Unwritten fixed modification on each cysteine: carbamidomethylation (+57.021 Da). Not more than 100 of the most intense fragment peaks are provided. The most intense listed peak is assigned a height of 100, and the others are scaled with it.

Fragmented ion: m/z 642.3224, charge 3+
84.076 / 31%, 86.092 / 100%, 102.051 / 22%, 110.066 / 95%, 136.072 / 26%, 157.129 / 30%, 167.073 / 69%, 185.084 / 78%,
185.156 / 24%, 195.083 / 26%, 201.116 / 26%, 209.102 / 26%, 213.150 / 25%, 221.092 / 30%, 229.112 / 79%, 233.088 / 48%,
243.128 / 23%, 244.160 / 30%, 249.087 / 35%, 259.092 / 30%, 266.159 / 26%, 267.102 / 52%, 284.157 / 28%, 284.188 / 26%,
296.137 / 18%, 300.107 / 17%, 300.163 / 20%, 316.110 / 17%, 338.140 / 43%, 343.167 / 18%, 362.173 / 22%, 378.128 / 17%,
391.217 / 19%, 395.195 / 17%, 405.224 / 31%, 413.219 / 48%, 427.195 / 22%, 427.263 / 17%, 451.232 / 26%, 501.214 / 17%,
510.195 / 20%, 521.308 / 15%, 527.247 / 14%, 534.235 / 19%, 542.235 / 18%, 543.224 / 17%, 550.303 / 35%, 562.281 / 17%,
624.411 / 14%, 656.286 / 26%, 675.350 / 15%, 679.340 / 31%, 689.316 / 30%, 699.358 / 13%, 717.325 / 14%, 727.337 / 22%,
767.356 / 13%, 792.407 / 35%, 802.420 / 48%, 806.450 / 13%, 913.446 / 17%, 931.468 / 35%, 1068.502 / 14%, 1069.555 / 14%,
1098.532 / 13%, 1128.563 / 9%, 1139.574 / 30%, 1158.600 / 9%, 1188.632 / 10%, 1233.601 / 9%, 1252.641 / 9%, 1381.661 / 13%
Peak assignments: 413.219 -> y3 +EHK, 689.316 -> y5 +FE, 802.420 -> y6 +L, 931.468 -> y7 +E, 1068.502 -> y8 +H, 1139.574 -> y9 +A, 1252.641 -> y10 +I, 1381.661 -> y11 +E, 562.281 -> b10++, 913.446 -> y7-H2O, 427.195 -> b4-H2O
Putative peptide: EMALVEIAHELFEEHK
Posterior probability: 90%
Other contenders: none
Elemental formula: C86H133N21O27S; Calculated mass: 1923.9400 Da; Intensity explained: 14%; Bonds covered: 8 of 15; Source protein: DNA-directed RNA polymerase subunit delta (rpoE, P12464); Protein's organism: Bacillus subtilis; Neutral mass: 1923.945 Da; Order taken from the database: E1-V5, F12-E13, E14-K16

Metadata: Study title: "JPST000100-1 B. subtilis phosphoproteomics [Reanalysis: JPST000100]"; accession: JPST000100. The sample analysed here came from Bacillus subtilis. The digest was prepared with trypsin. Instrument of acquisition: TripleTOF 5600.